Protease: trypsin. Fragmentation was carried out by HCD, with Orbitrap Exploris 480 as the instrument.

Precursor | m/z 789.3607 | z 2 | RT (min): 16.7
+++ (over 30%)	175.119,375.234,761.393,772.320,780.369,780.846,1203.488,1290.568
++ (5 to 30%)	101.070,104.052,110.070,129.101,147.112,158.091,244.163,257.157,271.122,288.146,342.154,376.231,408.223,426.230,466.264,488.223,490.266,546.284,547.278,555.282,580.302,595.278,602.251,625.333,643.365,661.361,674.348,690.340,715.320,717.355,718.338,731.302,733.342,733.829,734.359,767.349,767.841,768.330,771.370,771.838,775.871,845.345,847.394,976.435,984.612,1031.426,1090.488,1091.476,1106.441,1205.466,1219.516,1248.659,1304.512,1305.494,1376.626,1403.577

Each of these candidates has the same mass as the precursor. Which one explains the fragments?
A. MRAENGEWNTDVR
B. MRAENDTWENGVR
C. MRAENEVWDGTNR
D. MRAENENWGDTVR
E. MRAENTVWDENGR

(D)

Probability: 99%
Fragment assignments: immonium M at 104.052; y1-NH3 at 158.091; y1 at 175.119; y2-NH3 at 257.157; b2-NH3 at 271.122; b2 at 288.146; b3-NH3 at 342.154; y3 at 375.234; b4 at 488.223; y4 at 490.266; y5 at 547.278; b10^2 at 602.251; y12-NH3^2 at 715.320; b6 at 731.302; y6 at 733.342; precursor-H2O^2 at 780.369; precursor-NH3^2 at 780.846; b7 at 845.345; y7 at 847.394; y8 at 976.435; b8 at 1031.426; y9 at 1090.488; b10 at 1203.488; y10 at 1219.516; y11 at 1290.568; b11 at 1304.512; b12 at 1403.577